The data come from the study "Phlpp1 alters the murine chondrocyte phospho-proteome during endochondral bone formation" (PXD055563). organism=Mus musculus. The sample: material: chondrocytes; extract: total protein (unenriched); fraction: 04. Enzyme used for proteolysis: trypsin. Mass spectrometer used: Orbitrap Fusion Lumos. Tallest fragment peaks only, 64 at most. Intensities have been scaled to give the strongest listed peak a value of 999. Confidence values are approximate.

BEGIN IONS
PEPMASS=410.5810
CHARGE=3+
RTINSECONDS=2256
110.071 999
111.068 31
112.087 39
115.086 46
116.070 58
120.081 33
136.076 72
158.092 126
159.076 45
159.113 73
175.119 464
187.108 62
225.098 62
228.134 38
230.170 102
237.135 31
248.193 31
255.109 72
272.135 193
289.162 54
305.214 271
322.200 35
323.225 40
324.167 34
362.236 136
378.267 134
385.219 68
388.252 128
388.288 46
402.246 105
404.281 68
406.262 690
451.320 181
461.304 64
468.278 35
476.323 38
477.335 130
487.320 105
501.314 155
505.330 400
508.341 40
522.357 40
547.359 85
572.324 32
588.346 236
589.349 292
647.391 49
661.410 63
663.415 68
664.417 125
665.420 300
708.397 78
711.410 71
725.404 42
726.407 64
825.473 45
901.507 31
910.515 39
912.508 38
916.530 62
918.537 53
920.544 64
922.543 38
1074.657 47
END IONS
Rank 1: (tmtpro)-TVHSVLNR, 0.85; or (tmtpro)-TVHSVINR, 0.15
These differ only by I and L, which have the same mass.
Chemical formula: C47[13C]7H93N15[15N]2O15
Error: -0.1 ppm
Bond coverage: 7 of 7
Observed mass: 1228.721 Da
Matched peaks under the best match:
mz,ion
175.119,y1
289.162,y2
402.246,y3
501.314,y4
588.346,y5
725.404,y6
406.262,b1
505.330,b2
158.092,y1-NH3
272.135,y2-NH3
385.219,y3-NH3
487.320,b2-H2O
711.410,b4-H2O
378.267,a1
477.335,a2
159.113,int SV-CO
187.108,int SV
225.098,int HS
228.134,int LN
237.135,int VH
324.167,int VHS
110.071,Imm-H
112.087,Imm-R-NH3
305.214,tag ion